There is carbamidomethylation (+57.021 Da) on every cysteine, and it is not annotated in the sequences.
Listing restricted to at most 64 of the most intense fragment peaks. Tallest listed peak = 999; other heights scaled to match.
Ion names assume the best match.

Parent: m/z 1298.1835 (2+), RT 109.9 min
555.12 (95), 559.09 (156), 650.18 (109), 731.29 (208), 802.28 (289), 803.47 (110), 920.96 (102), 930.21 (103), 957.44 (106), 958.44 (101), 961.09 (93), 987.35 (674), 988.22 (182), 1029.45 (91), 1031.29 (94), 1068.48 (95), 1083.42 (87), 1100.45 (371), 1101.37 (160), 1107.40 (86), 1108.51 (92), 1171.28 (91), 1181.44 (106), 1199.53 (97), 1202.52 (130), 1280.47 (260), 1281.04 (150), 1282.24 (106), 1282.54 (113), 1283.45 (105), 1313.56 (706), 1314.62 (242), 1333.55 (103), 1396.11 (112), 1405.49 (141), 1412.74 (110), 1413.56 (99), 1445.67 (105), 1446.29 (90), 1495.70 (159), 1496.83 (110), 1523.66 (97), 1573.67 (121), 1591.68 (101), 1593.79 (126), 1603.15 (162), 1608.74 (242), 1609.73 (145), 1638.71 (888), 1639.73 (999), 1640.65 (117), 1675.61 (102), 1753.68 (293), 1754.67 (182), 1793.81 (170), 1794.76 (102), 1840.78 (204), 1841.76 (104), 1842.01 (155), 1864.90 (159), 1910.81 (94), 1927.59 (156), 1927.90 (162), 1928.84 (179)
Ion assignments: 559.09 (y5); 731.29 (y7); 802.28 (y8); 930.21 (y9); 987.35 (y10); 1100.45 (y11); 1199.53 (y12); 1313.56 (y13); 1412.74 (y14); 1638.71 (y16); 1753.68 (y17); 1840.78 (y18); 920.96 (y18++); 1927.90 (y19); 555.12 (b6); 957.44 (b10); 1282.54 (b13); 1495.70 (b15); 1608.74 (b16); 1793.81 (b18); 1864.90 (b19); 1083.42 (y11-NH3); 1523.66 (y15-H2O); 1910.81 (y19-NH3); 1591.68 (b16-NH3); 803.47 (y8 M+1); 988.22 (y10 M+1); 1101.37 (y11 M+1); 1283.45 (b13 M+1); 1314.62 (y13 M+1); 1413.56 (y14 M+1); 1496.83 (b15 M+1); 1609.73 (b16 M+1); 1639.73 (y16 M+1); 1754.67 (y17 M+1); 1794.76 (b18 M+1); 1841.76 (y18 M+1); 1928.84 (y19 M+1)
Hits:
1. GLITAVLSSDPEVNVIGQAGDALEAR (99%)
Mods: none | Theoretical neutral mass: 2594.3552 Da | Matched intensity: 73% | Precursor neutral mass: 2594.352 Da

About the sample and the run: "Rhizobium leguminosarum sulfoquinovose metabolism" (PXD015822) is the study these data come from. Organism of origin: Rhizobium cf. leguminosarum. The study examines how Rhizobium leguminosarum metabolises sulfoquinovose by comparing whole-cell proteomes of cultures grown with and without sulfoquinovose. Five biological replicates per growth condition were analysed by label-free quantification. Whole-cell lysates in SDS buffer, acetone precipitation, urea/thiourea resuspension, TCEP reduction, chloroacetamide alkylation, overnight trypsin digestion, C18 StageTip cleanup; label-free DDA on LTQ Orbitrap Elite. Conditions of this sample: material: whole cell lysate; treatment: sulfoquinovose. Proteolysis: trypsin. Spectra were acquired by CID fragmentation; the instrument was LTQ Orbitrap Elite. Fragments were measured at unit resolution, so match them within 0.5 m/z.